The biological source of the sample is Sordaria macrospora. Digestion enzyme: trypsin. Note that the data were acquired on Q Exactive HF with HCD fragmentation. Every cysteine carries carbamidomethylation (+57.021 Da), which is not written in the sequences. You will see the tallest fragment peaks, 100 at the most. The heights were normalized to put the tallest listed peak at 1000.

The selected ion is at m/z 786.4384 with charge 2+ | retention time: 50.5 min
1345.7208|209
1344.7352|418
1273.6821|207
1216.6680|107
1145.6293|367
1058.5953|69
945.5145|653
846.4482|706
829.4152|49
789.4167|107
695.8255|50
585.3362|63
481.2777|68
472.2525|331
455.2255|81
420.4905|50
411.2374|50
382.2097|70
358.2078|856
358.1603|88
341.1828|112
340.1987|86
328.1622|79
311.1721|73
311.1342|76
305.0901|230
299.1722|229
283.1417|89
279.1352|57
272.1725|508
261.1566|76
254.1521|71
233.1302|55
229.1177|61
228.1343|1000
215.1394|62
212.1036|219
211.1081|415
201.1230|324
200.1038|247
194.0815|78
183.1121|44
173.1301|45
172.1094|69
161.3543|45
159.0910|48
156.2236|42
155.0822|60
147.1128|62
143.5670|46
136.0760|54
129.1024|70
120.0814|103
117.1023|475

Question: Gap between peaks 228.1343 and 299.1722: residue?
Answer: Gap of 71.0379 observed, consistent with residue mass 71.0371 for alanine (A).

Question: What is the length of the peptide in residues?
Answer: Length: 16 residues.

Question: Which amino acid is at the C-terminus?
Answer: K = lysine.

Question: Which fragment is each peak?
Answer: {"120.0814": "F immonium", "129.1024": "y1-H2O", "147.1128": "y1", "172.1094": "internal-QA-CO", "173.1301": "internal-SI-CO", "183.1121": "internal-SI-H2O", "200.1038": "internal-QA", "201.1230": "internal-SI", "211.1081": "b2-NH3", "212.1036": "internal-NP", "228.1343": "b2", "261.1566": "y2", "299.1722": "b3", "328.1622": "internal-QAGA", "340.1987": "y3-H2O", "341.1828": "y3-NH3", "358.2078": "y3", "455.2255": "y4-NH3", "472.2525": "y4", "585.3362": "y5", "789.4167": "y7", "829.4152": "y8-NH3", "846.4482": "y8", "945.5145": "y9", "1058.5953": "y10", "1145.6293": "y11", "1216.6680": "y12", "1273.6821": "y13", "1344.7352": "y14"}

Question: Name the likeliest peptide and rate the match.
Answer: VQAGASIVGGFLNPNK
Conf.: fairly confident, 90%

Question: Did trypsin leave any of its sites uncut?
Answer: No.

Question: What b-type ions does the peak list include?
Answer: b2 and b3.

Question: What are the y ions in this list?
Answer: y1, y2, y3, y4, y5, y7, y8, y9, y10, y11, y12, y13 and y14.

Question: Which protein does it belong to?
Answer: Uncharacterized protein (SMACR_02176, A0A8S8ZV20), residues 280 to 295.